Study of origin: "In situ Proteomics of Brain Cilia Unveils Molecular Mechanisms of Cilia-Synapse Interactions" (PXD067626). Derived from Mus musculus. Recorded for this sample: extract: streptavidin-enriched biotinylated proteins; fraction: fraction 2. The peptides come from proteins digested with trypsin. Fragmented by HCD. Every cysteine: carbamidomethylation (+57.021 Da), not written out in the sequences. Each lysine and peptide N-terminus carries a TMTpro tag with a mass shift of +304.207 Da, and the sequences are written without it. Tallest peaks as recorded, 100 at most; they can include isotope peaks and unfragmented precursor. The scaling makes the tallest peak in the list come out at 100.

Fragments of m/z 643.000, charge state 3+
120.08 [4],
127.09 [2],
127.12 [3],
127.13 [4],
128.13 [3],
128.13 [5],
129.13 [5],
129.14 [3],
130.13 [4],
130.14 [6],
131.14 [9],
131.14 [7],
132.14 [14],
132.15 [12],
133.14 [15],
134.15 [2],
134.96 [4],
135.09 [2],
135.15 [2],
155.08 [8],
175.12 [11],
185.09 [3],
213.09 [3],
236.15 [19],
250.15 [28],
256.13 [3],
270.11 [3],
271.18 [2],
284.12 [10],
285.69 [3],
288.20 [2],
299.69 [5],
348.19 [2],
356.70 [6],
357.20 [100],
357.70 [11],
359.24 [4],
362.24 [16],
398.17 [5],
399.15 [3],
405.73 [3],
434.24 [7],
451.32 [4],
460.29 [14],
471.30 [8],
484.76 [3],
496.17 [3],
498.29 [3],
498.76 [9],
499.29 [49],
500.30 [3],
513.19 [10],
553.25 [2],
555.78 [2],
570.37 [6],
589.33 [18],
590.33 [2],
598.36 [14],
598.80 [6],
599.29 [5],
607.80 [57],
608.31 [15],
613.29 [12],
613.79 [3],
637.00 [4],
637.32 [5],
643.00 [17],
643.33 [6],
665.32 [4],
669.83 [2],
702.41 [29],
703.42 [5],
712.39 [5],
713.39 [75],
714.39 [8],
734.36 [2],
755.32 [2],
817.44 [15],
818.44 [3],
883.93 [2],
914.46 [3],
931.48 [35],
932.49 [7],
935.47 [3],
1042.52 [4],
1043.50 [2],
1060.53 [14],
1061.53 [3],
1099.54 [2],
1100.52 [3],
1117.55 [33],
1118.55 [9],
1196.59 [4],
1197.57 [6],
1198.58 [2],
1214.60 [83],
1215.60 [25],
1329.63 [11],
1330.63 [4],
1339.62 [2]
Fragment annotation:
- 175.12: y1 +R
- 288.20: y2 +L
- 359.24: y3 +A
- 460.29: y4 +T
- 589.33: y5 +E
- 702.41: y6 +L
- 817.44: y7 +D
- 931.48: y8 +N
- 1060.53: y9 +E
- 1117.55: y10 +G
- 1214.60: y11 +P
- 607.80: y11 2+
- 1329.63: y12 +D
- 665.32: y12 2+
- 362.24: b1 +G
- 499.29: b2 +H
- 250.15: b2 2+
- 598.36: b3 +V
- 299.69: b3 2+
- 713.39: b4 +D
- 357.20: b4 2+
- 405.73: b5 2+ +P
- 434.24: b6 2+ +G
- 498.76: b7 2+ +E
- 555.78: b8 2+ +N
- 613.29: b9 2+ +D
- 669.83: b10 2+ +L
- 734.36: b11 2+ +E
- 271.18: y2-NH3
- 914.46: y8-NH3
- 1042.52: y9-H2O
- 1043.50: y9-NH3
- 1099.54: y10-H2O
- 1100.52: y10-NH3
- 1196.59: y11-H2O
- 1197.57: y11-NH3
- 598.80: y11-H2O 2+
- 599.29: y11-NH3 2+
- 348.19: b4-H2O 2+
- 471.30: a2
- 570.37: a3
- 637.00: precursor-H2O 3+
- 643.00: precursor 3+
- 127.09: internal PG-CO
- 155.08: internal PG
- 185.09: internal DP-CO
- 213.09: internal DP
- 270.11: internal DPG
- 284.12: internal PGE
- 398.17: internal PGEN
- 399.15: internal DPGE
- 513.19: internal PGEND
- 127.12: reporter ion
- 127.13: reporter ion
- 128.13: reporter ion
- 128.13: reporter ion
- 129.13: reporter ion
- 129.14: reporter ion
- 130.13: reporter ion
- 130.14: reporter ion
- 131.14: reporter ion
- 131.14: reporter ion
- 132.14: reporter ion
- 132.15: reporter ion
- 133.14: reporter ion
- 134.15: reporter ion
- 135.15: reporter ion
- 357.70: b4 2+ 13C
- 500.30: b2 13C
- 590.33: y5 13C
- 608.31: y11 2+ 13C
- 613.79: b9 2+ 13C
- 637.32: precursor-H2O 3+ 13C
- 643.33: precursor 3+ 13C
- 703.42: y6 13C
- 714.39: b4 13C
- 818.44: y7 13C
- 932.49: y8 13C
- 1061.53: y9 13C
- 1118.55: y10 13C
- 1198.58: y11-NH3 13C
- 1215.60: y11 13C
- 1330.63: y12 13C
Rank 1: GHVDPGENDLETALR
Estimated probability: 0.99
Close rivals: none
Modifications: only the fixed ones
Theoretical neutral mass: 1925.9768 Da
Intensity explained: 93%
Bond coverage: 14 of 14
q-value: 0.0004
From protein: Bis(5'-nucleosyl)-tetraphosphatase [asymmetrical] (Nudt2, P56380)
Location: 43-57
Organism: Mus musculus
Measured neutral mass: 1925.978 Da
Residues whose order the peaks leave open: none